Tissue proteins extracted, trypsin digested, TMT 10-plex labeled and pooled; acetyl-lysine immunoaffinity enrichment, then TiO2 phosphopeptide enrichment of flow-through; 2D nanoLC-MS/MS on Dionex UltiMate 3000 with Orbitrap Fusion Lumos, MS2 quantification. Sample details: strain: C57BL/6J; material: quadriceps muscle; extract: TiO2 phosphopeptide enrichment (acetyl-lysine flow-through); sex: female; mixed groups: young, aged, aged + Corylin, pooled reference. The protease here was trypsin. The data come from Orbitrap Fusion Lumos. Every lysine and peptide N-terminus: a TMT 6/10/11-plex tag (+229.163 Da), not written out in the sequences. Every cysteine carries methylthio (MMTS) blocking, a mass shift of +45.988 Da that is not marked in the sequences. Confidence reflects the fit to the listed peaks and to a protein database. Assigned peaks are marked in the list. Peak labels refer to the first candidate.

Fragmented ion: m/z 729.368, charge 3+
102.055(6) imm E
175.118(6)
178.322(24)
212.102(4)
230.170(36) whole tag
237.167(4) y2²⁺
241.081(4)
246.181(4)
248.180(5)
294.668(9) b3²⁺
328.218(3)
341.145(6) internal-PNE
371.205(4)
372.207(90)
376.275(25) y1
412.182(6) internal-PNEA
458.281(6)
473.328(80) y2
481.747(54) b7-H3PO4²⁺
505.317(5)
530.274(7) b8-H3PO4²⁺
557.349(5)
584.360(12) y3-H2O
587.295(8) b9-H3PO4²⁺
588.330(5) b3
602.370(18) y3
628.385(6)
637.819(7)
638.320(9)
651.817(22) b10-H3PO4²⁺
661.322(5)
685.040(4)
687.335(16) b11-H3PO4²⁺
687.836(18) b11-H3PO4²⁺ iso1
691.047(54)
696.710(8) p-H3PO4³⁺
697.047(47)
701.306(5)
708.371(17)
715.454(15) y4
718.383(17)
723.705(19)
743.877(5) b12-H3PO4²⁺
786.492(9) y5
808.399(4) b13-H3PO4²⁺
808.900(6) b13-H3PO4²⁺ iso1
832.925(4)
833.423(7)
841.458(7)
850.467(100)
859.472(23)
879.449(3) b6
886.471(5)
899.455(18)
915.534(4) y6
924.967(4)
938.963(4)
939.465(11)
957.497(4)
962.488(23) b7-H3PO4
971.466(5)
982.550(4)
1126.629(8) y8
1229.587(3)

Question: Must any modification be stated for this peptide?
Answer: Yes: phosphorylation on T7.

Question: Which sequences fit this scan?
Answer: RSDSFGT[Phospho]PNEAIEPK
Conf.: very strong

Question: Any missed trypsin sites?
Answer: Yes, 1; the enzyme did not cut after R1.

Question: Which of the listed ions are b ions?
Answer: b3 and b6.